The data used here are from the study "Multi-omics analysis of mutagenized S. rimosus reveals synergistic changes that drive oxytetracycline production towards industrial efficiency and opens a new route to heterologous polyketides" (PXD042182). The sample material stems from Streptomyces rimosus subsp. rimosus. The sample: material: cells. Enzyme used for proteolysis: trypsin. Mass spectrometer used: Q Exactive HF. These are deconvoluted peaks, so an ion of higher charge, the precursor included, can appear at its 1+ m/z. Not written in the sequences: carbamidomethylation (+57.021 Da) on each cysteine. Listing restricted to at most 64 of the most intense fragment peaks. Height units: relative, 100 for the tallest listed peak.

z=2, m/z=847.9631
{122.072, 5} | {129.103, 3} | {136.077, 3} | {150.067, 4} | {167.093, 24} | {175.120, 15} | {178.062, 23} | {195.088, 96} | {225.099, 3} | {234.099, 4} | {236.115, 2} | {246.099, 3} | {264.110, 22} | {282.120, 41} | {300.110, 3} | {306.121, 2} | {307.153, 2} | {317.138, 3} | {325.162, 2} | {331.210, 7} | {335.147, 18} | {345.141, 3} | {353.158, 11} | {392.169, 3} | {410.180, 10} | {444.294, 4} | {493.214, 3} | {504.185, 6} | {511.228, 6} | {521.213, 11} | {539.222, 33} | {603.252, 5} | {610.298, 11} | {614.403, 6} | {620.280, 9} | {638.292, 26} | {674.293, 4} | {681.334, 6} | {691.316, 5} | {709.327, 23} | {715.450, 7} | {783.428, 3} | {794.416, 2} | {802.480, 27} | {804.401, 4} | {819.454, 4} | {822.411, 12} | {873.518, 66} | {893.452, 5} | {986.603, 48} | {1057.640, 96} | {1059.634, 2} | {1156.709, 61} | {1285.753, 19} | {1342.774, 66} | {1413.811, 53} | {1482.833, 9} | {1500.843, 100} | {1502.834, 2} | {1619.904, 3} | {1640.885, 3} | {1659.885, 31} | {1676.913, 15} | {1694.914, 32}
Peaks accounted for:
y1+ +R	175.120
y3+ +GV	331.210
y4+ +I	444.294
y6+ +GL	614.403
y7+ +T	715.450
y8+ +S	802.480
y9+ +A	873.518
y10+ +I	986.603
y11+ +A	1057.640
y12+ +V	1156.709
y13+ +E	1285.753
y14+ +G	1342.774
y15+ +A	1413.811
y16+ +S	1500.843
y17++ +H	819.454
b2+ +GH	195.088
b3+ +S	282.120
b4+ +A	353.158
b5+ +G	410.180
b6+ +E	539.222
b7+ +V	638.292
b8+ +A	709.327
b9+ +I	822.411
b10+ +A	893.452
y16-H2O+	1482.833
y17-H2O+	1619.904
b3-H2O+	264.110
b4-H2O+	335.147
b5-H2O+	392.169
b6-H2O+	521.213
b7-H2O+	620.280
b8-H2O+	691.316
b9-H2O+	804.401
a2+	167.093
a4+	325.162
a6+	511.228
a7+	610.298
a8+	681.334
a9+	794.416
p+	1694.914
int(HS)	225.099
int(SAGE)	345.141
Proposed peptide: GHSAGEVAIASTGLIGVR, 99%
Monoisotopic mass: 1693.9111 Da; Precursor error: +0.3 ppm; Cleavages seen: 15 of 17; Source protein: Arginine biosynthesis bifunctional protein ArgJ (argJ, A0ABY3ZCK8); Position in protein: 99-116; Residues whose order the peaks leave open: G13-L14, G16-V17